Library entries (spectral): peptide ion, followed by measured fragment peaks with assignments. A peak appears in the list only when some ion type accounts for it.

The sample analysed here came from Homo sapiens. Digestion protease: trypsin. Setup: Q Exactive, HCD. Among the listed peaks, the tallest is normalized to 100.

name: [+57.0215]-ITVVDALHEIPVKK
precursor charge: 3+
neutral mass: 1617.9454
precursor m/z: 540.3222
# mz, Abundance, Ion
110.072, 19, immonium H
129.102, 50, y1-H2O
130.086, 15, y1-NH3
143.118, 100, a1
147.113, 21, y1
171.149, 7, int VV-CO
173.129, 14, int TV-CO
197.128, 5, int PV
199.144, 17, int VV
201.123, 15, int TV
244.166, 11, a2
254.150, 10, b2-H2O
272.161, 7, b2
275.208, 10, y2
325.223, 5, int PVK
425.760, 5, y7++
471.329, 19, y4
493.277, 9, int LHEI
575.337, 7, y10++
624.872, 12, y11++
674.404, 15, y12++
713.458, 6, y6
724.927, 13, y13++
850.518, 10, y7
1149.663, 6, y10
//
Probability: 85%

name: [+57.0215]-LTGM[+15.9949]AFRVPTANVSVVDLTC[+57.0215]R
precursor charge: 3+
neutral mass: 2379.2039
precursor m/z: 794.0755
# mz, Abundance, Ion
120.081, 21, immonium F
143.118, 100, a1
175.119, 19, y1
199.144, 22, int VV
244.165, 16, a2
272.160, 19, b2
311.171, 10, b3-H2O
384.186, 8, int PTAN
549.281, 25, y4
664.307, 25, y5
666.838, 16, b12++
716.372, 13, b13++
763.376, 35, y6
862.444, 20, y7
953.002, 8, y17++
1023.034, 21, y19-CH4SO++
1048.540, 10, y9
1055.033, 23, y19++
1073.557, 11, y20-CH4SO++
1103.551, 10, b20++
1105.557, 12, y20++
1162.582, 8, y10
1431.726, 8, b13
//
Probability: 85%